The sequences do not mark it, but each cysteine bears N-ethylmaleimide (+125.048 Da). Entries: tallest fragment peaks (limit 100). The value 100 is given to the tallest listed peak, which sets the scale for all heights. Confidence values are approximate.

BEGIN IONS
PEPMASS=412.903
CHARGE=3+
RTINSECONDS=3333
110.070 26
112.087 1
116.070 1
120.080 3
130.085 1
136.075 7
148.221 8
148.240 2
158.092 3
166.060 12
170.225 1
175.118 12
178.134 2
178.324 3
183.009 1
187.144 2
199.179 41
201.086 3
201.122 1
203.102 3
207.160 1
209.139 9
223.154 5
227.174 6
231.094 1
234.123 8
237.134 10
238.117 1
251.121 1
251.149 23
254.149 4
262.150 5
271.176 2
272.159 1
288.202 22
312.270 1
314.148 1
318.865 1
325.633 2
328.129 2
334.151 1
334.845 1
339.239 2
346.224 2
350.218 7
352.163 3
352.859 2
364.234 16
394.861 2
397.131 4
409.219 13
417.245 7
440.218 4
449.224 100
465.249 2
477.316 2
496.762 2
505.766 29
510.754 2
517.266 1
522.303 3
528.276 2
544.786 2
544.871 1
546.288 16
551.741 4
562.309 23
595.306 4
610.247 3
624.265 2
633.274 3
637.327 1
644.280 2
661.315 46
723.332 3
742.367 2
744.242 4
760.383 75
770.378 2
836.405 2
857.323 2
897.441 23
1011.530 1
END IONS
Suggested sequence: LLIHVDEELR
Est. probability: 0.65
Other possibilities: LLLHVDEELR [0.35]
These differ only by I and L, which have the same mass.
Precursor neutral mass: 1235.687 Da
Labelled peaks for the leading candidate: H immonium = 110.07; R-NH3 immonium = 112.09; y(1)-NH3 = 158.09; y(1) = 175.12; a(2) = 199.18; int HV-CO = 209.14; int IH-CO = 223.15; b(2) = 227.17; int HV = 237.13; int IH = 251.15; y(2)-NH3 = 271.18; y(2) = 288.20; int IHV = 350.22; int HVD = 352.16; int LIH = 364.23; y(3) = 417.25; y(7)-H2O²⁺ = 440.22; y(7)²⁺ = 449.22; int IHVD = 465.25; b(4) = 477.32; y(8)-H2O²⁺ = 496.76; y(8)²⁺ = 505.77; y(4)-H2O = 528.28; y(4) = 546.29; y(9)²⁺ = 562.31; y(5) = 661.32; y(6)-H2O = 742.37; y(6) = 760.38; y(7) = 897.44

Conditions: Organisms in this study: Yarrowia lipolytica and Rhodotorula toruloides. Conditions of this sample: strain: IFO0880; material: cells; method: label-free data-dependent acquisition, Orbitrap Fusion Lumos. Cleaved with trypsin. The data were collected using HCD fragmentation.